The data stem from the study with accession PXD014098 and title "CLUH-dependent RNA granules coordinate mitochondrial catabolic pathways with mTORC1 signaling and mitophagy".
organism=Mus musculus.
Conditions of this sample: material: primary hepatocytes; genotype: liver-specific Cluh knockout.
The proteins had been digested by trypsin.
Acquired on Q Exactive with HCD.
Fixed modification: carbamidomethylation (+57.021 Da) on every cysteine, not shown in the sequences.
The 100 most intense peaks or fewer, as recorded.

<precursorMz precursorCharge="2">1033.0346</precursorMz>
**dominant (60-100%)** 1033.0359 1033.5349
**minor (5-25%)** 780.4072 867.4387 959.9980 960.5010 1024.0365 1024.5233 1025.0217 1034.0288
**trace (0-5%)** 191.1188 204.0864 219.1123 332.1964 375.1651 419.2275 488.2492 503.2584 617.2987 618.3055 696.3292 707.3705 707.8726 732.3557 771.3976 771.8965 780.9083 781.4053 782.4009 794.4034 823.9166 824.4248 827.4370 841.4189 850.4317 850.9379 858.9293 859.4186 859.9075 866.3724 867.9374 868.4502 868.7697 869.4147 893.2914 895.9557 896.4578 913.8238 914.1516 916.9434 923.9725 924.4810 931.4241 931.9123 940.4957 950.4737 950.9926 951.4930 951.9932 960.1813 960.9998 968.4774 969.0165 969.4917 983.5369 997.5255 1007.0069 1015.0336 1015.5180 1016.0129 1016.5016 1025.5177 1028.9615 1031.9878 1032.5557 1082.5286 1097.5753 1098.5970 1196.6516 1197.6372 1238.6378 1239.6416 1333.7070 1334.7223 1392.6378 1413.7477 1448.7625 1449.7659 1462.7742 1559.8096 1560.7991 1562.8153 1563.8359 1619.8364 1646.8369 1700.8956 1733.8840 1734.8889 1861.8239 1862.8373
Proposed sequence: AFLSSPEHVNRPINGNGKQ - 99%
PTMs: none | Chemical formula: C89H141N29O28 | Share of listed intensity explained: 91% | Cleavages seen: 16 of 18 | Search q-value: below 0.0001 | Measured neutral mass: 2064.055 Da | Stretches of unproven order: P6-E7, P12-I13
Identified fragments:
m/z 191.1188: a2
m/z 219.1123: b2
m/z 332.1964: b3
m/z 419.2275: b4
m/z 488.2492: b5-H2O
m/z 503.2584: y5
m/z 617.2987: y6
m/z 618.3055: y6 isotope
m/z 732.3557: b7
m/z 771.3976: y14-H2O++
m/z 771.8965: y14-NH3++
m/z 780.4072: y14++
m/z 780.9083: y14++ isotope
m/z 781.4053: y14++ 2nd isotope
m/z 823.9166: y15++
m/z 824.4248: y15++ isotope
m/z 827.4370: y8
m/z 841.4189: a8
m/z 858.9293: b16-NH3++
m/z 867.4387: b16++
m/z 867.9374: b16++ isotope
m/z 869.4147: b8
m/z 895.9557: b17++
m/z 896.4578: b17++ isotope
m/z 923.9725: y17++
m/z 924.4810: y17++ isotope
m/z 950.4737: b9-H2O
m/z 950.9926: b18-H2O++
m/z 951.4930: b18-NH3++
m/z 951.9932: b18-NH3++ isotope
m/z 959.9980: b18++
m/z 960.5010: b18++ isotope
m/z 960.9998: b18++ 2nd isotope
m/z 968.4774: b9
m/z 983.5369: y9
m/z 997.5255: y18++
m/z 1024.0365: p-H2O++
m/z 1024.5233: p-NH3++
m/z 1025.0217: p-NH3++ isotope
m/z 1025.5177: p-NH3++ 2nd isotope
m/z 1033.0359: p++
m/z 1033.5349: p++ isotope
m/z 1034.0288: p++ 2nd isotope
m/z 1082.5286: b10
m/z 1097.5753: y10
m/z 1196.6516: y11
m/z 1238.6378: b11
m/z 1239.6416: b11 isotope
m/z 1333.7070: y12
m/z 1448.7625: b13
m/z 1449.7659: b13 isotope
m/z 1559.8096: y14
m/z 1562.8153: b14
m/z 1619.8364: b15
m/z 1646.8369: y15
m/z 1733.8840: b16
m/z 1734.8889: b16 isotope